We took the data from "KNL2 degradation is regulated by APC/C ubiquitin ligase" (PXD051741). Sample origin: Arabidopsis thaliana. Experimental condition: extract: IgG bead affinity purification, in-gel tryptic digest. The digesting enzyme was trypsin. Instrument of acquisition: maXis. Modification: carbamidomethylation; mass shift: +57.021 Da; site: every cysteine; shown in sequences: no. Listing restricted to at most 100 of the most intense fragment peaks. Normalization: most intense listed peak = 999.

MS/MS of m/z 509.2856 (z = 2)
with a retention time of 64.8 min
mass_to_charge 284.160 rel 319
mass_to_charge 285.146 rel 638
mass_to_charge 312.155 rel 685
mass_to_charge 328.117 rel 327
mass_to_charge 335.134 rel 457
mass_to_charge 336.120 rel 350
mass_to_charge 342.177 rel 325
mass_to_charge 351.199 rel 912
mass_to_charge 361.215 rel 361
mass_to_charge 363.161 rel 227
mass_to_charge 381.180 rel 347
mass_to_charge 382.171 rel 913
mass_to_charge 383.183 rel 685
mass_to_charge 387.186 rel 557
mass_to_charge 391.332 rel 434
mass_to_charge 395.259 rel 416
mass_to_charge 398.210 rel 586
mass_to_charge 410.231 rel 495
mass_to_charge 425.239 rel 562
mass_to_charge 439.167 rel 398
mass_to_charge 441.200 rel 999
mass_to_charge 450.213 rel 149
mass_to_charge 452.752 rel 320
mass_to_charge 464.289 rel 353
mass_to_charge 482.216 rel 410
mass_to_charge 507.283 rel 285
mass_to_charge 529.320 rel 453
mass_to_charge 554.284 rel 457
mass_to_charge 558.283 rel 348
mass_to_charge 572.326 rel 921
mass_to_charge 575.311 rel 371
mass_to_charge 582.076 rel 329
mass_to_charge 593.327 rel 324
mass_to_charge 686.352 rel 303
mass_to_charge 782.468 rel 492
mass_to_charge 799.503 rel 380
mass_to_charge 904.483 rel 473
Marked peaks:
m/z 284.160: a_3
m/z 312.155: b_3
m/z 351.199: y_3
m/z 425.239: b_4
m/z 464.289: y_4
m/z 554.284: b_5
m/z 575.311: y_5-H2O
m/z 593.327: y_5
Best hit: [+26.0157]-IGDLELFGK (0.80)
Observed mass: 1016.557 Da